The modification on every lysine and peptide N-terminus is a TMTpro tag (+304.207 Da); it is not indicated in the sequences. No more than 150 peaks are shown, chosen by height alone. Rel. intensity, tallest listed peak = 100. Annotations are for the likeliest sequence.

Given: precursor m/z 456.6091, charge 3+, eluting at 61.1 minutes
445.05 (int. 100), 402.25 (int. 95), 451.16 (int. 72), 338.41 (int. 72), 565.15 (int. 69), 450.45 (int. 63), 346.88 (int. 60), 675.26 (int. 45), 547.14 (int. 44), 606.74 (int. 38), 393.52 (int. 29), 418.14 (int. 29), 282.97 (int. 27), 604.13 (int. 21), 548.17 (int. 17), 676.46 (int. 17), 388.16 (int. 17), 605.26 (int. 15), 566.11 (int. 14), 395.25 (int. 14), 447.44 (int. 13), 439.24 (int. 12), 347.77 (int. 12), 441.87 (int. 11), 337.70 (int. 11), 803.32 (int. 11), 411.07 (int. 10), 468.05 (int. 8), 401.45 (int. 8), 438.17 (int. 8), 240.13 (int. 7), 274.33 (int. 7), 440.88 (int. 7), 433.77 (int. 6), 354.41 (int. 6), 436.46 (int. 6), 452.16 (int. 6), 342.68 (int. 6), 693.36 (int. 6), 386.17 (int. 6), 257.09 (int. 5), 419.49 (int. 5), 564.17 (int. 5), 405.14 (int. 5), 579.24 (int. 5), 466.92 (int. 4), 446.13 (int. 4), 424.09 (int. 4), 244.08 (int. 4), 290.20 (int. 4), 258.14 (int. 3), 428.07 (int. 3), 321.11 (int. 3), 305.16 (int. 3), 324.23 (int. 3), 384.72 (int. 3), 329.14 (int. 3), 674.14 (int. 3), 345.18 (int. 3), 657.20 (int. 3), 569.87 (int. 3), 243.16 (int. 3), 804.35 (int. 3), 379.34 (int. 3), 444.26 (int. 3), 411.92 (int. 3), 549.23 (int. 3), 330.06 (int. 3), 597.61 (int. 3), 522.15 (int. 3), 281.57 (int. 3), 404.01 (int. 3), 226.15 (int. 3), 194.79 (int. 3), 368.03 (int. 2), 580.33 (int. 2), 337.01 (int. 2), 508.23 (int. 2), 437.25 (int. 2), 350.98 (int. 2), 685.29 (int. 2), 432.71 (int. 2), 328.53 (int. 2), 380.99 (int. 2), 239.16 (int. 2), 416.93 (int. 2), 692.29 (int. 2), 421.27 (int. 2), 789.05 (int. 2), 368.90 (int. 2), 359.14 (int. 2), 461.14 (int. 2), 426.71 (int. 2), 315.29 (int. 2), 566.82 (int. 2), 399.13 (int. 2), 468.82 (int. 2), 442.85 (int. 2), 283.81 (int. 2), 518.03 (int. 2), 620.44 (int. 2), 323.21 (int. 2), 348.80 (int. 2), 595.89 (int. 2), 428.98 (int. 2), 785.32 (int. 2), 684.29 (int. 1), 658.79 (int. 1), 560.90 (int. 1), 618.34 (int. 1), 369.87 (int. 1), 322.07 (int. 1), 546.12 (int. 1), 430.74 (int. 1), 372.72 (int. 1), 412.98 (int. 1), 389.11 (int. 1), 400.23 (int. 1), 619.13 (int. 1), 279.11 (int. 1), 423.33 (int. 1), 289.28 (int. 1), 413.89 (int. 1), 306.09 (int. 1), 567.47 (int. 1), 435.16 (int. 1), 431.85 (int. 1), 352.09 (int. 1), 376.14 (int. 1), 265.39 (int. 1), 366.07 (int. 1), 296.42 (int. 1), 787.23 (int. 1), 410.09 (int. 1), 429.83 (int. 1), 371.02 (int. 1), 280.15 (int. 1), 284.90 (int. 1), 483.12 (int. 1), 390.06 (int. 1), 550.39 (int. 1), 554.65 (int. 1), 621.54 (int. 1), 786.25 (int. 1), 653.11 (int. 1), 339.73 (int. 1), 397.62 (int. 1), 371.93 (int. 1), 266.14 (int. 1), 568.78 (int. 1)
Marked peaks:
282.97	y2^2
338.41	b4^2
395.25	y4-18^2
675.26	b4
693.36	y3
Possible peptides:
#1 QGANEIK - 50%
#2 VAEANQK - 10%
More than one peptide fits the precursor and some of the fragments.

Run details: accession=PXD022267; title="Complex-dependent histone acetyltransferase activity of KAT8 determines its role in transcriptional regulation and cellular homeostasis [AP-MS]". Organism(s): Homo sapiens. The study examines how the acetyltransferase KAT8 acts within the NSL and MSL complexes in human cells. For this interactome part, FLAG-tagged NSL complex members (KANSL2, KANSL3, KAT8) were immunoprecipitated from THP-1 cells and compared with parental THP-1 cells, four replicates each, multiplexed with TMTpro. Recorded for this sample: strain: THP-1; material: cells, anti-FLAG immunoprecipitate; treatment: anti-FLAG pull-down; mixed bait: parental, FLAG-KANSL2, FLAG-KANSL3, FLAG-KAT8. The proteins had been digested by trypsin. Run on Orbitrap Fusion Lumos, fragmented with CID. Expect fragment mass errors of up to 0.5 m/z.